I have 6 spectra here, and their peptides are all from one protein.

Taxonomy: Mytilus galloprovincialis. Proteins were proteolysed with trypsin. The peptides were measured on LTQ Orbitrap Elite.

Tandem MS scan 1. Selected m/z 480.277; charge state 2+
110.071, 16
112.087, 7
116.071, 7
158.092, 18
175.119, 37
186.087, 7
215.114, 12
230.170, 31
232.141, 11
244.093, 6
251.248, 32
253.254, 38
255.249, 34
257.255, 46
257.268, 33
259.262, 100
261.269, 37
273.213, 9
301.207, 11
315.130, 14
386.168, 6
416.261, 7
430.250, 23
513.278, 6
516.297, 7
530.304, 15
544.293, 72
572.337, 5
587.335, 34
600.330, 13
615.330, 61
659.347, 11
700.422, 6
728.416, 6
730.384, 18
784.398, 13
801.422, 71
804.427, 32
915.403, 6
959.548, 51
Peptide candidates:
  (+229.16)-AENAIGR, 0.99
Interpreted peaks:
110.071, 16 ?
112.087, 7 imm R-NH3
116.071, 7 ?
158.092, 18 y1-NH3
175.119, 37 y1
186.087, 7 ?
215.114, 12 y2-NH3
230.170, 31 tag ion
232.141, 11 y2
244.093, 6 ?
251.248, 32 ?
253.254, 38 ?
255.249, 34 ?
257.255, 46 ?
257.268, 33 ?
259.262, 100 ?
261.269, 37 ?
273.213, 9 a1
301.207, 11 b1
315.130, 14 int. ENA
386.168, 6 ?
416.261, 7 y4
430.250, 23 b2
513.278, 6 y5-NH3
516.297, 7 a3
530.304, 15 y5
544.293, 72 b3
572.337, 5 ?
587.335, 34 a4
600.330, 13 ?
615.330, 61 b4
659.347, 11 y6
700.422, 6 a5
728.416, 6 b5
730.384, 18 ?
784.398, 13 ?
801.422, 71 ?
804.427, 32 ?
915.403, 6 ?
959.548, 51 p

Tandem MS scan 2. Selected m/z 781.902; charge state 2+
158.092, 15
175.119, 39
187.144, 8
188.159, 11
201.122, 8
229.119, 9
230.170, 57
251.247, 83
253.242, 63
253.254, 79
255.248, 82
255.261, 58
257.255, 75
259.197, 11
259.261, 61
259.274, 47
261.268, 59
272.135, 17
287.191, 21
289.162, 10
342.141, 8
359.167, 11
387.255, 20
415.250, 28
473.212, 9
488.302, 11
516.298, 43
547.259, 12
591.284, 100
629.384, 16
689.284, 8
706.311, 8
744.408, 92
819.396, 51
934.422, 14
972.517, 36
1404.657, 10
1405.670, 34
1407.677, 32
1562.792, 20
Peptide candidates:
  (+229.16)-GQTIDIDTNSNR, 0.99
Interpreted peaks:
158.092, 15 y1-NH3
175.119, 39 y1
187.144, 8 ?
188.159, 11 ?
201.122, 8 int. ID-CO
229.119, 9 int. ID
230.170, 57 tag ion
251.247, 83 ?
253.242, 63 ?
253.254, 79 ?
255.248, 82 ?
255.261, 58 ?
257.255, 75 ?
259.197, 11 a1
259.261, 61 ?
259.274, 47 ?
261.268, 59 ?
272.135, 17 y2-NH3
287.191, 21 b1
289.162, 10 y2
342.141, 8 ?
359.167, 11 y3-NH3
387.255, 20 a2
415.250, 28 b2
473.212, 9 y4-NH3
488.302, 11 a3
516.298, 43 b3
547.259, 12 ?
591.284, 100 y5
629.384, 16 b4
689.284, 8 y6-NH3
706.311, 8 y6
744.408, 92 b5
819.396, 51 y7
934.422, 14 y8
972.517, 36 b7
1404.657, 10 ?
1405.670, 34 ?
1407.677, 32 ?
1562.792, 20 p

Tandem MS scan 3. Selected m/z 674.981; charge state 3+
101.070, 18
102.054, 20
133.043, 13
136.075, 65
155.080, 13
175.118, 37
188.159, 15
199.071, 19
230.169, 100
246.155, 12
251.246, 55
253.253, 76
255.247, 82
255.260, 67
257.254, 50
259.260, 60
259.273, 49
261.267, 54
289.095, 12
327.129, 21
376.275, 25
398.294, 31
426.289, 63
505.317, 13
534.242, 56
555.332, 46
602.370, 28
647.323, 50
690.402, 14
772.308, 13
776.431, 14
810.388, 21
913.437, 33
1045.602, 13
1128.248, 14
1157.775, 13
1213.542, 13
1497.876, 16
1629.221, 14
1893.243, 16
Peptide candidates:
  (+229.16)-PVEQDDEGNYIC(+57.02)QAR, 0.99
Interpreted peaks:
101.070, 18 imm Q
102.054, 20 imm E
133.043, 13 imm C(cam)
136.075, 65 imm Y
155.080, 13 ?
175.118, 37 y1
188.159, 15 ?
199.071, 19 ?
230.169, 100 tag ion
246.155, 12 y2
251.246, 55 ?
253.253, 76 ?
255.247, 82 ?
255.260, 67 ?
257.254, 50 ?
259.260, 60 ?
259.273, 49 ?
261.267, 54 ?
289.095, 12 ?
327.129, 21 ?
376.275, 25 ?
398.294, 31 a2
426.289, 63 b2
505.317, 13 ?
534.242, 56 y4
555.332, 46 b3
602.370, 28 ?
647.323, 50 y5
690.402, 14 ?
772.308, 13 ?
776.431, 14 ?
810.388, 21 y6
913.437, 33 b6
1045.602, 13 ?
1128.248, 14 ?
1157.775, 13 ?
1213.542, 13 b9
1497.876, 16 ?
1629.221, 14 ?
1893.243, 16 ?

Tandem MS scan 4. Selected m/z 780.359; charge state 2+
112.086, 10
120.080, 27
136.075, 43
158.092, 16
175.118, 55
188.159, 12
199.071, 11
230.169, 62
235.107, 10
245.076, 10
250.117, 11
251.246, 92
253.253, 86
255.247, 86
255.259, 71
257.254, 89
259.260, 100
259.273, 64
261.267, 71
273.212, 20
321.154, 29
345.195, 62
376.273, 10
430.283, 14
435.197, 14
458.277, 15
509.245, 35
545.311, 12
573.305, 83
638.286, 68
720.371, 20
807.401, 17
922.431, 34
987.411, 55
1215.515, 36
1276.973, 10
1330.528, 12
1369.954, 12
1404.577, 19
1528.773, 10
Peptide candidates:
  (+229.16)-DLDFSDEGNYR, 0.99
Interpreted peaks:
112.086, 10 imm R-NH3
120.080, 27 imm F
136.075, 43 imm Y
158.092, 16 y1-NH3
175.118, 55 y1
188.159, 12 ?
199.071, 11 ?
230.169, 62 tag ion
235.107, 10 int. FS
245.076, 10 int. DE
250.117, 11 ?
251.246, 92 ?
253.253, 86 ?
255.247, 86 ?
255.259, 71 ?
257.254, 89 ?
259.260, 100 ?
259.273, 64 ?
261.267, 71 ?
273.212, 20 ?
321.154, 29 y2-NH3
345.195, 62 b1
376.273, 10 ?
430.283, 14 a2
435.197, 14 y3-NH3
458.277, 15 b2
509.245, 35 y4
545.311, 12 a3
573.305, 83 b3
638.286, 68 y5
720.371, 20 b4
807.401, 17 b5
922.431, 34 b6
987.411, 55 y8
1215.515, 36 y10
1276.973, 10 ?
1330.528, 12 ?
1369.954, 12 ?
1404.577, 19 ?
1528.773, 10 ?

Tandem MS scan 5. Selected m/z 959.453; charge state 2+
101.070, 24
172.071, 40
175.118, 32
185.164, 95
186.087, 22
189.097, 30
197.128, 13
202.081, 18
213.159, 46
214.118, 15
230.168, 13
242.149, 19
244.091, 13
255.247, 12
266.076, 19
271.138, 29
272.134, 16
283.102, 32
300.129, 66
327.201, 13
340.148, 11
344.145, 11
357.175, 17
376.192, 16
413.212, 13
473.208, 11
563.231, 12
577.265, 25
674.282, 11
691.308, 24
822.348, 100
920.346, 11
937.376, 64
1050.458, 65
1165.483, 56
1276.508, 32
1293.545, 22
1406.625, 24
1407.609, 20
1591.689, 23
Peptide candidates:
  IVNGQLQDIDMNSNSNR, 0.99
Interpreted peaks:
101.070, 24 imm Q
172.071, 40 int. NG
175.118, 32 y1
185.164, 95 a2
186.087, 22 int. GQ
189.097, 30 ?
197.128, 13 ?
202.081, 18 int. NS
213.159, 46 b2
214.118, 15 int. VN
230.168, 13 ?
242.149, 19 int. QL
244.091, 13 int. QD
255.247, 12 ?
266.076, 19 ?
271.138, 29 int. VNG
272.134, 16 y2-NH3
283.102, 32 ?
300.129, 66 int. NGQ
327.201, 13 b3
340.148, 11 ?
344.145, 11 int. DID
357.175, 17 int. LQD
376.192, 16 y3
413.212, 13 int. NGQL
473.208, 11 y4-NH3
563.231, 12 ?
577.265, 25 y5
674.282, 11 y6-NH3
691.308, 24 y6
822.348, 100 y7
920.346, 11 y8-NH3
937.376, 64 y8
1050.458, 65 y9
1165.483, 56 y10
1276.508, 32 y11-NH3
1293.545, 22 y11
1406.625, 24 y12
1407.609, 20 ?
1591.689, 23 ?

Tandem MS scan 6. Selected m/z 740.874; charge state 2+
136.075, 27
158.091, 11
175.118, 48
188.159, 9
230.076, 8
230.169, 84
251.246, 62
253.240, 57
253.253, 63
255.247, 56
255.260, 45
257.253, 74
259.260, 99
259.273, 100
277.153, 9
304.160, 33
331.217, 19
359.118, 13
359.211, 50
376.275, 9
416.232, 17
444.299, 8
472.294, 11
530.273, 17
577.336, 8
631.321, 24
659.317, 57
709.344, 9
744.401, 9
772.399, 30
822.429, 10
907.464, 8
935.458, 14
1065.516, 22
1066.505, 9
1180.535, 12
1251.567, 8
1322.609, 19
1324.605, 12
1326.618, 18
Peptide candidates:
  (+229.16)-ADNEIYLEER, 0.99
Interpreted peaks:
136.075, 27 imm Y
158.091, 11 y1-NH3
175.118, 48 y1
188.159, 9 ?
230.076, 8 ?
230.169, 84 tag ion
251.246, 62 ?
253.240, 57 ?
253.253, 63 ?
255.247, 56 ?
255.260, 45 ?
257.253, 74 ?
259.260, 99 ?
259.273, 100 ?
277.153, 9 ?
304.160, 33 y2
331.217, 19 ?
359.118, 13 int. DNE
359.211, 50 ?
376.275, 9 ?
416.232, 17 b2
444.299, 8 ?
472.294, 11 ?
530.273, 17 b3
577.336, 8 ?
631.321, 24 a4
659.317, 57 b4
709.344, 9 y5
744.401, 9 a5
772.399, 30 b5
822.429, 10 y6
907.464, 8 a6
935.458, 14 b6
1065.516, 22 y8
1066.505, 9 ?
1180.535, 12 y9
1251.567, 8 ?
1322.609, 19 ?
1324.605, 12 ?
1326.618, 18 ?

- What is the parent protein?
  Hemicentin (MGAL_10B047027, A0A8B6FU41).